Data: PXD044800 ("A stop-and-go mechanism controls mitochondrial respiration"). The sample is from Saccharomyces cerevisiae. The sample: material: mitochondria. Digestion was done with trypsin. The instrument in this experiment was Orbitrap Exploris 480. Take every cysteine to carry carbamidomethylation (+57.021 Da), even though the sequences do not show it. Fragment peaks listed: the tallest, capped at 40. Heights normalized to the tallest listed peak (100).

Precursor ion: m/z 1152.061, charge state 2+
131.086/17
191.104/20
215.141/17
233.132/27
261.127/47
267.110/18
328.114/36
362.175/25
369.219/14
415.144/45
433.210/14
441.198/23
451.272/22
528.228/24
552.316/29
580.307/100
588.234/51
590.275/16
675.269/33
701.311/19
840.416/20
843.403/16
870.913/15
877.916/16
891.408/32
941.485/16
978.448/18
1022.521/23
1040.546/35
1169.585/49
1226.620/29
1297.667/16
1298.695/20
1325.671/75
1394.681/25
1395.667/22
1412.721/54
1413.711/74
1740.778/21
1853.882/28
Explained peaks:
ion	m/z
b5	580.307
b12	1325.671
b13	1412.721
PDDLM[+15.9949] internal	588.234
b10	1169.585
LM[+15.9949] internal	261.127
SPDD internal	415.144
PDD internal	328.114
b9	1040.546
y8	891.408
b11	1226.620
a5	552.316
LM[+15.9949]-28 internal	233.132
PYT internal	362.175
b13-18	1394.681
PDDL internal	441.198
b9-18	1022.521
b4	451.272
b7	840.416
y2	191.104
HE internal	267.110
y9	978.448
LT internal	215.141
b8	941.485
y4-18	433.210
Call: LSLHEPYTVEGVSPDDLM[+15.9949]LTA
ID confidence: 98%
Modified residues: oxidation on M18; Formula: C101H159N23O36S; Matched intensity: 71%; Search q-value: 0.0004; Precursor neutral mass: 2302.107 Da; Cleavage: one end was not made by the enzyme